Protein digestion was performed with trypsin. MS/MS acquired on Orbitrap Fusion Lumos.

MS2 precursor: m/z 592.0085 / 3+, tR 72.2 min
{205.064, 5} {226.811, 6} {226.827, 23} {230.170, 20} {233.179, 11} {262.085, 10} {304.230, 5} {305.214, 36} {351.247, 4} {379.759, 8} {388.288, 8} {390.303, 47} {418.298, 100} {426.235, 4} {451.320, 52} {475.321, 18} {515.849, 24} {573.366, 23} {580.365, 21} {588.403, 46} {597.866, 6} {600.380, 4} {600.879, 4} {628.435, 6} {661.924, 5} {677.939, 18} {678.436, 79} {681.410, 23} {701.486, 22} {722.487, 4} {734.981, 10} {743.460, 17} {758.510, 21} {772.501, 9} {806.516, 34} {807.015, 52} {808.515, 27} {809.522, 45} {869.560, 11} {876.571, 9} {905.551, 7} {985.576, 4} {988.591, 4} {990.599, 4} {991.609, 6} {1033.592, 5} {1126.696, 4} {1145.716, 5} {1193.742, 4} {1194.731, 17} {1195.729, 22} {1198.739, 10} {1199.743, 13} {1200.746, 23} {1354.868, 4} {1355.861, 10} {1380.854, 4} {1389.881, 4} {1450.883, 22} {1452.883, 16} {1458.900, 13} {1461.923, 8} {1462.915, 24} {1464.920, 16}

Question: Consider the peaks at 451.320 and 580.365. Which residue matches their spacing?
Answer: The residue mass of glutamate (E) is 129.043, which matches the gap of 129.045.

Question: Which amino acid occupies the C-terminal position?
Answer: Lysine [K].

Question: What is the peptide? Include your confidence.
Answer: (tmtpro)-GLLIGM(ox)GMTEK(tmtpro) (fairly confident) or (tmtpro)-GLLIGMGM(ox)TEK(tmtpro) (doubtful)

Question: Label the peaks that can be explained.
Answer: [(451.320, "y1"), (580.365, "y2"), (681.410, "y3"), (475.321, "b2"), (588.403, "b3"), (701.486, "b4"), (758.510, "b5"), (905.551, "b6"), (426.235, "y5-H2O++"), (305.214, "tag ion")]

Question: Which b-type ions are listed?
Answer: b2, b3, b4, b5 and b6.